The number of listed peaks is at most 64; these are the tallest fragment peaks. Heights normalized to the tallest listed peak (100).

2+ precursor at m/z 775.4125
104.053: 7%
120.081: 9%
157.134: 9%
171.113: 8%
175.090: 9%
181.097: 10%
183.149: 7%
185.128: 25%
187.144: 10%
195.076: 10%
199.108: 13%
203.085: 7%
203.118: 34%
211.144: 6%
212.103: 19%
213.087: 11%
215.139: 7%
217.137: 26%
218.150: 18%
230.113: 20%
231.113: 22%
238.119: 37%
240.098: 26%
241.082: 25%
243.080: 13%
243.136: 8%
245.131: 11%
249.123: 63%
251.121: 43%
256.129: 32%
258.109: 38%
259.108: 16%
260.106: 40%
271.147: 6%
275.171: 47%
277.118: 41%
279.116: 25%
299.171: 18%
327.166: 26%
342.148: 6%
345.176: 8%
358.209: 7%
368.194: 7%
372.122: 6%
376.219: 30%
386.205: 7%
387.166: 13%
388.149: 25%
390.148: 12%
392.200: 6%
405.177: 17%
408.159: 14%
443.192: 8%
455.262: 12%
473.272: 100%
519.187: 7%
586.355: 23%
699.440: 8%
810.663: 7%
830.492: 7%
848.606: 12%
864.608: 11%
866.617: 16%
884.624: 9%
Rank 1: LAMQEFMILPTGAK 0.99
PTMs: none | Elemental formula: C70H116N16O19S2 | Monoisotopic mass: 1548.8044 Da | Matched intensity: 42% | Cleavages seen: 7 of 13 | Neutral mass: 1548.810 Da
Peaks accounted for:
104.053: 7% imm(M)
120.081: 9% imm(F)
157.134: 9% a2
171.113: 8% n/a
175.090: 9% n/a
181.097: 10% n/a
183.149: 7% n/a
185.128: 25% b2
187.144: 10% n/a
195.076: 10% n/a
199.108: 13% n/a
203.085: 7% n/a
203.118: 34% n/a
211.144: 6% n/a
212.103: 19% internal TGA-H2O
213.087: 11% n/a
215.139: 7% n/a
217.137: 26% n/a
218.150: 18% y2
230.113: 20% internal TGA
231.113: 22% n/a
238.119: 37% internal PTG-H2O
240.098: 26% n/a
241.082: 25% n/a
243.080: 13% n/a
243.136: 8% n/a
245.131: 11% n/a
249.123: 63% n/a
251.121: 43% n/a
256.129: 32% internal PTG
258.109: 38% n/a
259.108: 16% n/a
260.106: 40% n/a
271.147: 6% n/a
275.171: 47% y3
277.118: 41% n/a
279.116: 25% n/a
299.171: 18% n/a
327.166: 26% internal PTGA
342.148: 6% n/a
345.176: 8% n/a
358.209: 7% y4-H2O
368.194: 7% n/a
372.122: 6% n/a
376.219: 30% y4
386.205: 7% n/a
387.166: 13% internal QEF-H2O
388.149: 25% n/a
390.148: 12% internal EFM-H2O
392.200: 6% internal FMI
405.177: 17% internal QEF
408.159: 14% internal EFM
443.192: 8% n/a
455.262: 12% y5-H2O
473.272: 100% y5
519.187: 7% n/a
586.355: 23% y6
699.440: 8% y7
810.663: 7% n/a
830.492: 7% n/a
848.606: 12% n/a
864.608: 11% n/a
866.617: 16% n/a
884.624: 9% n/a

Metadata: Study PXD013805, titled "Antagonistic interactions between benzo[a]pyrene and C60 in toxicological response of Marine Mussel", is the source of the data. Organism: Mytilus galloprovincialis. Sample details: material: digestive gland. The proteins had been digested by trypsin. The mass spectrometer used for acquisition was LTQ Orbitrap Velos.